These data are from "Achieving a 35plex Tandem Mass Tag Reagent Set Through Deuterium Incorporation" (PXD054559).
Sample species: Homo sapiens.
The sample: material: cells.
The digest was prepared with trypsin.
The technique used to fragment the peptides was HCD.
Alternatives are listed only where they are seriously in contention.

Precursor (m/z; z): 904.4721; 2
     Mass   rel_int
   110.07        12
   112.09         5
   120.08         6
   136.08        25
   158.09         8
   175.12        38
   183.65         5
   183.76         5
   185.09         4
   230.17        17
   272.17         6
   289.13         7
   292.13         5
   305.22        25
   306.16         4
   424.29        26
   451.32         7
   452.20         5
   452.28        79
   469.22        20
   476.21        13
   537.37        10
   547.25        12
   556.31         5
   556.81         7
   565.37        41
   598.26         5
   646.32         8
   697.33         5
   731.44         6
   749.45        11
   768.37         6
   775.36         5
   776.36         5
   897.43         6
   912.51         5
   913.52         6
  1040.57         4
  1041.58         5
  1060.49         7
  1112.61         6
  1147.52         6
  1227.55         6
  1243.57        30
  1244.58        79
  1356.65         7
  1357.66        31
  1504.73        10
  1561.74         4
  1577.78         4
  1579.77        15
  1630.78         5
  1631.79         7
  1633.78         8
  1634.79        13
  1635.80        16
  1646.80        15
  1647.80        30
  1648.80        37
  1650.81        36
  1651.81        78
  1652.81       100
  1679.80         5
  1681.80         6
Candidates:
1. (+304.21)-FLPSYQAVEYMR, high, 99%
Modifications: a TMTpro tag on the N-terminus | Elemental formula: C78[13C]7H127N17[15N]2O22S | Error: -0.2 ppm | Share of listed intensity explained: 40% | Bond coverage: 10 of 11 | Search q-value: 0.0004 | Species: Homo sapiens | Neutral mass: 1806.930 Da
Fragment assignments: b1 at 452.28; b2 at 565.37; y1 at 175.12; y10 at 1243.57; a1 at 424.29; cleaved tag at 305.22; imm. Y at 136.08; y3 at 469.22; internal PSYQ at 476.21; internal PSYQA at 547.25; b4 at 749.45; a2 at 537.37; internal PSYQAV at 646.32; y1-NH3 at 158.09; y11 at 1356.65; y2-NH3 at 289.13; b4-H2O at 731.44; imm. F at 120.08; y6 at 768.37; b6 iso1 at 1041.58; y5 at 697.33; b5 at 912.51; y3-NH3 at 452.20; y4 at 598.26; imm. R-NH3 at 112.09; y2 at 306.16; b6 at 1040.57